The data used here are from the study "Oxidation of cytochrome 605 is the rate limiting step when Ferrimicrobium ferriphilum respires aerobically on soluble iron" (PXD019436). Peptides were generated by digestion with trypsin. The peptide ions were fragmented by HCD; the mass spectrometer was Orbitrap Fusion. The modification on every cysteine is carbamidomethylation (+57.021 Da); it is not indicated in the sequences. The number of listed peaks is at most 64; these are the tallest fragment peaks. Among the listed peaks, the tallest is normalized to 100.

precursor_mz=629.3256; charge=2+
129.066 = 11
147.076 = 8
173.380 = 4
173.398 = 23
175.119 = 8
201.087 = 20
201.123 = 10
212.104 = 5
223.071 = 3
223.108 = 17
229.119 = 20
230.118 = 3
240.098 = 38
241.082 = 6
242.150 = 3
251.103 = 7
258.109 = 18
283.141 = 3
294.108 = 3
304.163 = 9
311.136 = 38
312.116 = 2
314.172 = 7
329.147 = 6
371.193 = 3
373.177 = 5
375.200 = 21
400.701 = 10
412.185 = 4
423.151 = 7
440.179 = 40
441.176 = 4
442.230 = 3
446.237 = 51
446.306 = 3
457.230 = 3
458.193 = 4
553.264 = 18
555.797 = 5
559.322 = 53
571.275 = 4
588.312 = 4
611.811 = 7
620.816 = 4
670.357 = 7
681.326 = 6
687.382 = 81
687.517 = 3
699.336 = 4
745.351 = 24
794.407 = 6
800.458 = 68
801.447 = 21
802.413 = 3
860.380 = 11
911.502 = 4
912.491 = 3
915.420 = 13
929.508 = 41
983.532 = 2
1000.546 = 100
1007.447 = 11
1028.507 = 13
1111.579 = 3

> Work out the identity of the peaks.
175.119 y1 +R, 304.163 y2 +E, 375.200 y3 +A, 446.237 y4 +A, 559.322 y5 +I, 687.382 y6 +Q, 800.458 y7 +L, 929.508 y8 +Q[+0.9840], 1000.546 y9 +A, 258.109 b2 +EQ, 329.147 b3 +A, 458.193 b4 +Q[+0.9840], 571.275 b5 +L, 699.336 b6 +Q, 670.357 y6-NH3, 911.502 y8-H2O, 1111.579 y10-NH3, 555.797 y10-H2O^2, 240.098 b2-H2O, 241.082 b2-NH3, 311.136 b3-H2O, 440.179 b4-H2O, 553.264 b5-H2O, 681.326 b6-H2O, 794.407 b7-H2O, 230.118 a2, 620.816 p-NH3^2, 201.087 internal AQ[+0.9840], 242.150 internal LQ, 314.172 internal AQ[+0.9840]L, 371.193 internal Q[+0.9840]LQ, 442.230 internal QAQ[+0.9840]L

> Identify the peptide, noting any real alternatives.
1. EQAQ[+0.9840]LQIAAER | almost certain

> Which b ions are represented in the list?
b2, b3, b4, b5 and b6.

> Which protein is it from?
ATP synthase subunit b (atpF, A0A0D8FWR0), residues 116 to 126.